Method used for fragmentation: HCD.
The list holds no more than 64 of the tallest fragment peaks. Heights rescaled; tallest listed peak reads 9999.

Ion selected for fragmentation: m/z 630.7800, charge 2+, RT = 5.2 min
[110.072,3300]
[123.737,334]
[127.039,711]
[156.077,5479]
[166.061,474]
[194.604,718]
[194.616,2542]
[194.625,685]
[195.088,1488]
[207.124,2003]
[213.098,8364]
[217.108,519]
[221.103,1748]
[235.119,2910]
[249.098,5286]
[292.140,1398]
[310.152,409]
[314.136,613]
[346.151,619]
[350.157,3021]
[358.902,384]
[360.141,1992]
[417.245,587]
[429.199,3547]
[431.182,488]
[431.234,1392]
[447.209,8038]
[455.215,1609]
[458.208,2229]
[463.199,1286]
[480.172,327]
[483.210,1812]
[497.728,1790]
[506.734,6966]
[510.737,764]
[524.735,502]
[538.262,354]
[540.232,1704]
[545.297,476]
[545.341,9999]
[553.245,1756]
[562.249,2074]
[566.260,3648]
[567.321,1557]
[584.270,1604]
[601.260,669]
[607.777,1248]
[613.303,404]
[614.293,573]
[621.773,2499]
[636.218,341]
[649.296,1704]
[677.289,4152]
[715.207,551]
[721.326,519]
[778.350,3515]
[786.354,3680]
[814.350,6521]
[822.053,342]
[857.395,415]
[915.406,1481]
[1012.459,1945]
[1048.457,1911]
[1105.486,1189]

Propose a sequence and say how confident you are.
[-17.0265]-QHPHGHHPHGH
Match probability: 99%

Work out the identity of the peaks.
156.08 -> y1, 213.10 -> y2, 350.16 -> y3, 447.21 -> y4, 584.27 -> y5, 721.33 -> y6, 778.35 -> y7, 915.41 -> y8, 458.21 -> y8^2+, 1012.46 -> y9, 506.73 -> y9^2+, 249.10 -> b2, 346.15 -> b3, 483.21 -> b4, 540.23 -> b5, 677.29 -> b6, 814.35 -> b7, 1048.46 -> b9, 524.74 -> b9^2+, 1105.49 -> b10, 553.25 -> b10^2+, 195.09 -> y2-H2O, 429.20 -> y4-H2O, 221.10 -> a2, 455.22 -> a4, 649.30 -> a6, 786.35 -> a7, 621.77 -> prec-H2O^2+, 207.12 -> internal-HP-CO, 235.12 -> internal-HP, 292.14 -> internal-PHG, 566.26 -> internal-PHGHH, 110.07 -> immonium H

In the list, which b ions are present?
b2, b3, b4, b5, b6, b7, b9 and b10.

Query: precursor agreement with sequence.
Calculated m/z 630.7795 implies an error of +0.7 ppm.

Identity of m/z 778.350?
That's y7 at m/z 778.350, in other words the last 7 residues (GHHPHGH), charge 1+.

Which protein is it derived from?
Histidine-rich glycoprotein (HRG, P04196), residues 379 to 389.